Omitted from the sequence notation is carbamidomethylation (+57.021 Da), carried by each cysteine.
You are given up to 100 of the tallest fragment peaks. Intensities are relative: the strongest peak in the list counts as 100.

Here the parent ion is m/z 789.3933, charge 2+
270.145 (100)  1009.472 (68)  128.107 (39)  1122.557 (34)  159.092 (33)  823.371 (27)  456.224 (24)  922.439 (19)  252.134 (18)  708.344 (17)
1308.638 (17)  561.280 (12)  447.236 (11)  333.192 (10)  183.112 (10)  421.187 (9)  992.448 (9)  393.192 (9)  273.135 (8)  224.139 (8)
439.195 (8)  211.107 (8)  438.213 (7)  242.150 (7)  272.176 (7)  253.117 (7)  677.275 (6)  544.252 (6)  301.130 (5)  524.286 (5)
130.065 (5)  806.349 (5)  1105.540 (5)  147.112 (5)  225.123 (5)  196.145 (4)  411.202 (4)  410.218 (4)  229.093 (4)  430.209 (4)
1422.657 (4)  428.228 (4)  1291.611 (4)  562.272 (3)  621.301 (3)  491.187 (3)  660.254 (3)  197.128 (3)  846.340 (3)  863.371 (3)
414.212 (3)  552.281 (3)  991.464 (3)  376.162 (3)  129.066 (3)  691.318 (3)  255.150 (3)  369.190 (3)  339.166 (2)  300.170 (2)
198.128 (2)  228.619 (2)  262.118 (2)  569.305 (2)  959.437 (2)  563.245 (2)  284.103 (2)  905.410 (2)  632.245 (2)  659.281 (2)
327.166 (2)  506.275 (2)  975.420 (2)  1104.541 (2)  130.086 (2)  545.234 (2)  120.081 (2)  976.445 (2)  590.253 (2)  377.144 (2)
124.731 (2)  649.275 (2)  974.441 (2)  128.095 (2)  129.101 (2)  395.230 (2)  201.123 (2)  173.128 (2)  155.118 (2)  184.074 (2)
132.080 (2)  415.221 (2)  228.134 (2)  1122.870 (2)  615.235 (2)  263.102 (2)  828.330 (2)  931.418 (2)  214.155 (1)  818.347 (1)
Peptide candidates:
- [+42.0106]-LNWLSVDFNNWK | 35%
Peaks accounted for: 120.081 imm F, 128.107 a1, 129.101 y1-H2O, 130.086 y1-NH3, 147.112 y1, 159.092 imm W, 173.128 internal-LS-CO, 183.112 internal-LS-H2O, 201.123 internal-LS, 229.093 internal-NN, 242.150 a2, 252.134 b2-H2O, 253.117 b2-NH3, 262.118 internal-FN, 263.102 internal-DF, 270.145 b2, 272.176 internal-WL-CO, 273.135 internal-NW-CO, 300.170 internal-WL, 301.130 internal-NW, 333.192 y2, 376.162 internal-FNN, 377.144 internal-DFN, 414.212 internal-NWL, 415.221 internal-LSVD, 428.228 a3, 430.209 y3-NH3, 438.213 b3-H2O, 439.195 b3-NH3, 447.236 y3, 456.224 b3, 491.187 internal-DFNN, 544.252 y4-NH3, 552.281 b4-NH3, 561.280 y4, 569.305 b4, 691.318 y5-NH3, 708.344 y5, 806.349 y6-NH3, 823.371 y6, 905.410 y7-NH3, 922.439 y7, 991.464 y8-H2O, 992.448 y8-NH3, 1009.472 y8, 1104.541 y9-H2O, 1105.540 y9-NH3, 1122.557 y9, 1291.611 y10-NH3, 1308.638 y10

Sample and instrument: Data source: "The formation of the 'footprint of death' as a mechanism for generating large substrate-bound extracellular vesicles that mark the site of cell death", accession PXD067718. In terms of species, the sample is from Homo sapiens. Sample conditions: strain: A431; treatment: BH3-mimetic cocktail (ABT-737 plus S63845); dose: 2.5 µM ABT-737, 0.5 µM S63845. Proteins were proteolysed with trypsin. Spectra were acquired by HCD fragmentation; the instrument was Orbitrap Eclipse.